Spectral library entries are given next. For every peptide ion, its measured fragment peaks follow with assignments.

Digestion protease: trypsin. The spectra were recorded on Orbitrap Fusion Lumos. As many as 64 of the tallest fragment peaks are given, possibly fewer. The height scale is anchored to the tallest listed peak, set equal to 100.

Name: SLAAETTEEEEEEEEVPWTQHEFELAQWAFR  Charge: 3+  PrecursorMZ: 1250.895
> 143.081 6.9 int AA
> 173.128 34.1 a(2)+
> 175.118 8.7 y(1)+
> 178.188 4.7
> 201.086 5.6 int AE
> 201.123 30.8 b(2)+
> 213.087 5.9 int ET-H2O
> 227.139 3.3
> 231.097 5.9 int ET
> 241.081 12.3 int EE-H2O
> 254.152 3.9 b(3)-H2O+
> 256.145 6.1
> 259.092 17.7 int EE
> 272.126 5.7 int AAE
> 272.159 41.4 b(3)+
> 302.134 3.2 int AET
> 314.135 5.0
> 315.202 4.1 a(4)+
> 322.188 4.3 y(2)+
> 343.198 6.2 b(4)+
> 360.141 4.9 int TEE
> 367.173 4.2 int TQH
> 370.123 8.9 int EEE-H2O
> 385.181 4.5
> 388.134 17.8 int EEE
> 393.223 9.4 y(3)+
> 454.230 3.4 b(5)-H2O+
> 471.172 4.9
> 472.241 4.1 b(5)+
> 481.155 3.5
> 499.168 9.4
> 517.179 11.6 int EEEE
> 579.304 10.9 y(4)+
> 628.203 8.6
> 646.223 4.8
> 650.306 3.6 int PWTQH
> 707.359 8.3 y(5)+
> 708.379 3.9
> 717.859 3.4
> 719.274 3.3
> 775.257 4.8
> 778.390 16.7 y(6)+
> 830.326 3.4
> 831.918 4.2 y(13)++
> 832.408 3.7
> 849.308 3.1
> 891.480 15.9 y(7)+
> 965.971 4.5
> 1020.529 5.7 y(8)+
> 1021.514 10.7
> 1024.005 5.1
> 1152.513 3.9
> 1153.042 3.2
> 1167.587 35.3 y(9)+
> 1296.634 27.4 y(10)+
> 1433.683 9.8 y(11)+
> 1434.693 20.5
> 1545.737 4.2
> 1563.744 4.8
> 1928.905 10.1 y(15)-NH3+
> 1945.976 5.2
> 1946.912 14.8
> 1946.932 100.0
> 1948.895 3.2
Confidence: high

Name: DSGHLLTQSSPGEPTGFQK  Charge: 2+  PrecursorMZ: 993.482
> 110.071 20.7 imm H
> 120.080 5.1 imm F
> 129.102 5.3 y(1)-H2O+
> 130.086 4.2 y(1)-NH3+
> 147.112 4.0 y(1)+
> 167.093 5.8
> 178.211 6.2
> 199.107 4.9 int PT
> 208.072 4.4
> 215.085 5.2
> 256.129 5.8 int PTG
> 257.161 8.6 y(2)-H2O+
> 258.143 13.1 y(2)-NH3+
> 274.187 3.9
> 275.171 6.2 y(2)+
> 282.119 7.1 int SGH
> 284.124 8.7 int PGE
> 308.171 4.3 int GHL
> 351.141 6.6
> 369.151 36.9 a(4)+
> 375.203 7.0
> 379.134 4.9 b(4)-H2O+
> 380.120 4.9
> 397.146 91.8 b(4)+
> 403.195 5.5 int PTGF
> 420.223 4.6
> 422.239 6.0 y(3)+
> 479.261 18.7 y(4)+
> 482.234 37.2 a(5)+
> 508.289 3.5
> 510.230 81.6 b(5)+
> 531.256 8.6 int PTGFQ
> 549.268 5.3
> 580.310 6.0 y(5)+
> 595.319 12.6 a(6)+
> 623.314 35.8 b(6)+
> 658.318 5.0
> 659.345 5.3 y(6)-H2O+
> 660.328 5.2 y(6)-NH3+
> 677.361 100.0 y(6)+
> 686.317 6.5
> 706.348 16.8 b(7)-H2O+
> 724.361 14.8 b(7)+
> 834.402 5.5 b(8)-H2O+
> 835.421 4.4
> 852.418 8.2 b(8)+
> 939.445 11.6 b(9)+
> 943.459 5.1 y(9)-NH3+
> 960.474 72.4 y(9)+
> 975.424 14.1
> 990.461 4.8
> 1008.472 6.6 b(10)-H2O+
> 1026.477 3.6 b(10)+
> 1047.510 16.8 y(10)+
> 1134.540 22.0 y(11)+
> 1146.528 4.7
> 1245.573 8.9 y(12)-NH3+
> 1263.595 4.2
> 1309.605 6.5 b(13)+
> 1363.642 23.2 y(13)+
> 1365.608 3.7
> 1476.726 7.4 y(14)+
> 1648.805 3.6
> 1985.950 26.0 parent+
Confidence: high